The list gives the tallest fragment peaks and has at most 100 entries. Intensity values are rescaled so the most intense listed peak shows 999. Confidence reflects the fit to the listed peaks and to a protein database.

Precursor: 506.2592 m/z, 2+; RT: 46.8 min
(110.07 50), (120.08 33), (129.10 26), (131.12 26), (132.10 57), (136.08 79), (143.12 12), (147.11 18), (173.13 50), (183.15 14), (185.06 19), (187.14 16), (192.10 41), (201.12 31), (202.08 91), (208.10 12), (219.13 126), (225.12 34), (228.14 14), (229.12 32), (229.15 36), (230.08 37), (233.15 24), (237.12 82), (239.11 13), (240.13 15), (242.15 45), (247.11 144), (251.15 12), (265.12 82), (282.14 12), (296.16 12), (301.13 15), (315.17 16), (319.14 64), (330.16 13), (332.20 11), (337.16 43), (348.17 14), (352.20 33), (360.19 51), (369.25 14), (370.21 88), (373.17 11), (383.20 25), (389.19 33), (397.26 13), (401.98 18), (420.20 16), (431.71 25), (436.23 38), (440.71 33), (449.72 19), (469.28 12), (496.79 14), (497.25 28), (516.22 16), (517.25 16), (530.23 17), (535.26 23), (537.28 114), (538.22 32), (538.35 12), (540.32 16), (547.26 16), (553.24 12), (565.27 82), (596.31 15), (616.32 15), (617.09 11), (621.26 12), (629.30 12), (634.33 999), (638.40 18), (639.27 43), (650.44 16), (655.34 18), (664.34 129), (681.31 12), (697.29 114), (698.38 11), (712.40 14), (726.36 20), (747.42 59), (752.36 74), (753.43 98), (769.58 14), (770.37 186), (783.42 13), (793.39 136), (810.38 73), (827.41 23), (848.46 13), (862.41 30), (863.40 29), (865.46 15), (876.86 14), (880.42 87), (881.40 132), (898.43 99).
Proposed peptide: IQDDAVHTL
P(correct): 99%
Mods: none
Formula: C43H70N12O16
Monoisotopic mass: 1010.5033 Da
Precursor error: +0.6 ppm
Matched intensity: 23%
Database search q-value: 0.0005
Source protein: CCAAT/enhancer-binding protein zeta (CEBPZ, Q03701)
Residues: 255-263
Order not fixed by the main ion series: none
Annotation: 132.10 is y1 +L | 233.15 is y2 +T | 370.21 is y3 +H | 469.28 is y4 +V | 540.32 is y5 +A | 655.34 is y6 +D | 770.37 is y7 +D | 898.43 is y8 +Q | 449.72 is y8²⁺ | 242.15 is b2 +IQ | 880.42 is b8 | 440.71 is b8²⁺ | 352.20 is y3-H2O | 752.36 is y7-H2O | 881.40 is y8-NH3 | 225.12 is b2-NH3 | 862.41 is b8-H2O | 863.40 is b8-NH3 | 431.71 is b8-H2O²⁺ | 497.25 is precursor-H2O²⁺ | 110.07 is immonium H

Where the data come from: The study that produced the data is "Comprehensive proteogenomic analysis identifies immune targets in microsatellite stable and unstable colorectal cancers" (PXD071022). Species of origin: Homo sapiens. Experimental condition: material: primary tumor tissue (colon); clinical group: gastrointestinal stromal tumor; extract: HLA class I peptides (W6/32 immunoprecipitation). Protease digestion: not performed. Acquisition was done on Orbitrap Ascend.